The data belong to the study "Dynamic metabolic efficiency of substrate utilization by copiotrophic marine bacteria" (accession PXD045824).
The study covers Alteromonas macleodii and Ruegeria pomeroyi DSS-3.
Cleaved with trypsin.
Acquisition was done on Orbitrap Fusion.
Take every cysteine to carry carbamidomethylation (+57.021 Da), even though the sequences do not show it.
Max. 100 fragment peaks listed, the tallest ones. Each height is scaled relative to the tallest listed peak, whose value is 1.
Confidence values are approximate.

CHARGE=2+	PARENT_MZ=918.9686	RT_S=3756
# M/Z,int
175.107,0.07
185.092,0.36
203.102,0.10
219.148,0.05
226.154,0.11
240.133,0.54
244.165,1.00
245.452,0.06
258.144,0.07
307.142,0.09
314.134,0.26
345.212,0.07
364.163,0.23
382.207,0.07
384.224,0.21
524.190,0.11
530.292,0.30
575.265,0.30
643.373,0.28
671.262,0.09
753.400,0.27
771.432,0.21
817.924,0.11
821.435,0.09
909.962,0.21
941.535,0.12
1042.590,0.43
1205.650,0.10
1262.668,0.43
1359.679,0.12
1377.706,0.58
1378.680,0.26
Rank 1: TTEKDGYTAVQLGAGTPK
Probability: 99%
Mods: none
Molecular formula: C79H129N21O29
Monoisotopic mass: 1835.9265 Da
Mass error: -2.1 ppm
Explained intensity: 86%
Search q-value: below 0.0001
Species: Ruegeria pomeroyi
Residues the ladder does not order: A9-V10, G13-G15, P17-K18
Labelled peaks: 175.107 a2 | 185.092 b2-H2O | 203.102 b2 | 226.154 y2-H2O | 240.133 internal EK-H2O | 244.165 y2 | 258.144 internal EK | 314.134 b3-H2O | 345.212 y3 | 384.224 y4-H2O | 530.292 y6 | 575.265 b5 | 643.373 y7 | 753.400 y15++ | 771.432 y8 | 817.924 y16++ | 909.962 p-H2O++ | 941.535 y10 | 1042.590 y11 | 1205.650 y12 | 1262.668 y13 | 1359.679 y14-H2O | 1377.706 y14